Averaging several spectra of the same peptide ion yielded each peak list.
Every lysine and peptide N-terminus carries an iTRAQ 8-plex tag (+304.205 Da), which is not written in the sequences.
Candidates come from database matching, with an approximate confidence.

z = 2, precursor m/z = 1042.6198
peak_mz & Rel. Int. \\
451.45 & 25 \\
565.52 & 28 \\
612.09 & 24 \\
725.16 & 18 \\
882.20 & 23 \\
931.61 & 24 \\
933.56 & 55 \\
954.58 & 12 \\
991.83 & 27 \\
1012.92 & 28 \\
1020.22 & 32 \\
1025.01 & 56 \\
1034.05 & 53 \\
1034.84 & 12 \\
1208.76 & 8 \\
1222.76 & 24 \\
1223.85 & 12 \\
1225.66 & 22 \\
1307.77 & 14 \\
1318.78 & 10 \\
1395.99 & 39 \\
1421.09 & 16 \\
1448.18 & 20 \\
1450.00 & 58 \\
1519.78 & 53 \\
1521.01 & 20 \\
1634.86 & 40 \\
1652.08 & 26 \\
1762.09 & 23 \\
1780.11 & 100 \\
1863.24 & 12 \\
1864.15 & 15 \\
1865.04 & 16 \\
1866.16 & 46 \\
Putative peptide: IRDLYEQLIANK
How sure: 90%
Mods: only the fixed ones
Molecular formula: C80[13C]14H158N24[15N]2O26
Intensity explained: 24%
Cleavages seen: 5 of 11
Labelled peaks: 451.45 y1 | 565.52 y2 | 1395.99 y9 | 1222.76 b7 | 612.09 b7^2 | 725.16 b9^2 | 1318.78 b8-17 | 1034.05 p-18^2 | 1223.85 b7 13C

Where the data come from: The biological source of the sample is Arabidopsis thaliana. Fragment ions were generated by CID. Expect fragment mass errors of up to 0.5 m/z.